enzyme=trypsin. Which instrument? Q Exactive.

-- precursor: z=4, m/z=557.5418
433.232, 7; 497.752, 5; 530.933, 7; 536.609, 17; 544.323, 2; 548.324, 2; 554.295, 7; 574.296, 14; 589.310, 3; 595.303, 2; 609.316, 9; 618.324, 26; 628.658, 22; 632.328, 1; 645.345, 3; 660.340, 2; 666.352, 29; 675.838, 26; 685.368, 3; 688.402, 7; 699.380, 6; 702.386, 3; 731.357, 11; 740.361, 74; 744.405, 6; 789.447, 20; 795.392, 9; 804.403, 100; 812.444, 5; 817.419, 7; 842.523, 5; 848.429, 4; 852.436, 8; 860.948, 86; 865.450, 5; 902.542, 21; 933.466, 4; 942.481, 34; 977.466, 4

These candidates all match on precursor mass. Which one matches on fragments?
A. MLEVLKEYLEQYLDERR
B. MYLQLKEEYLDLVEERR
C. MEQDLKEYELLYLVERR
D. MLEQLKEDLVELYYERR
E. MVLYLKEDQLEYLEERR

Answer: E
Series b and y, matched ions: 1 for A, 2 for B, 1 for C, 1 for D and 17 for E.

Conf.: almost certain
Matched peaks: 433.232: y6 2+; 497.752: y7 2+; 536.609: y12 3+; 554.295: y8 2+; 574.296: y13 3+; 589.310: y4; 609.316: y9-H2O 2+; 618.324: y9 2+; 628.658: y14 3+; 666.352: y15 3+; 675.838: y10 2+; 685.368: y5-NH3; 699.380: y16 3+; 702.386: y5; 731.357: y11-H2O 2+; 740.361: y11 2+; 795.392: y12-H2O 2+; 804.403: y12 2+; 848.429: y6-NH3; 852.436: y13-NH3 2+; 860.948: y13 2+; 865.450: y6; 933.466: y14-H2O 2+; 942.481: y14 2+; 977.466: y7-NH3